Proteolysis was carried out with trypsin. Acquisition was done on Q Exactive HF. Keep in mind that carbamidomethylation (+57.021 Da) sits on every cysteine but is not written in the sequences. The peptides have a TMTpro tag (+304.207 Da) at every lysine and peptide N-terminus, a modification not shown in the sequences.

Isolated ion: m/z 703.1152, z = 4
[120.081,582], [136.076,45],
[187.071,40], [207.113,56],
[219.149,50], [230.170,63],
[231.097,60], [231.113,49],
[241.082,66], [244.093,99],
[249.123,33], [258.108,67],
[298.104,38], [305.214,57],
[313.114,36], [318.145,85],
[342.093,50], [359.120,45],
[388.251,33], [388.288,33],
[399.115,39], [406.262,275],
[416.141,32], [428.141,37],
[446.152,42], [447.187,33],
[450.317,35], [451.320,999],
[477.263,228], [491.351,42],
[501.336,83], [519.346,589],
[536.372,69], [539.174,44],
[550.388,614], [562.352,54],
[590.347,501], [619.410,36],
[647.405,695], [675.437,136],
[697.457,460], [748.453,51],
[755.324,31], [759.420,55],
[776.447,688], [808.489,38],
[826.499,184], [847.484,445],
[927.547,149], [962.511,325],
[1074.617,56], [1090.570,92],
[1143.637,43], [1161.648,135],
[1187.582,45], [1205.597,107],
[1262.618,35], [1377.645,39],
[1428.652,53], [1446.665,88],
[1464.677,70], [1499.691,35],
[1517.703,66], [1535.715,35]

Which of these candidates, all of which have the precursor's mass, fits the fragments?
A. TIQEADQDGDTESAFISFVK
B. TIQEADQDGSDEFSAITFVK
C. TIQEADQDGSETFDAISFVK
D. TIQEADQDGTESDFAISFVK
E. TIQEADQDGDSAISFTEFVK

TIQEADQDGDSAISFTEFVK, labeled E.

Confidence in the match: almost certain
Matched peaks: imm. F at 120.081 | int. AD at 187.071 | int. TE at 231.097 | int. FT-H2O at 231.113 | int. DQ at 244.093 | int. FT at 249.123 | int. QE at 258.108 | cleaved tag at 305.214 | int. DQD at 359.120 | b1 at 406.262 | int. DQDG at 416.141 | y1 at 451.320 | a2 at 491.351 | b2-H2O at 501.336 | b2 at 519.346 | y2 at 550.388 | a3 at 619.410 | b3 at 647.405 | y3 at 697.457 | a4 at 748.453 | b4-NH3 at 759.420 | b4 at 776.447 | y4-H2O at 808.489 | y4 at 826.499 | b5 at 847.484 | y5 at 927.547 | b6 at 962.511 | y6 at 1074.617 | b7 at 1090.570 | y7-H2O at 1143.637 | y7 at 1161.648 | b8-H2O at 1187.582 | b8 at 1205.597 | b9 at 1262.618 | b10 at 1377.645 | b11-H2O at 1446.665 | b11 at 1464.677 | b12-H2O at 1517.703 | b12 at 1535.715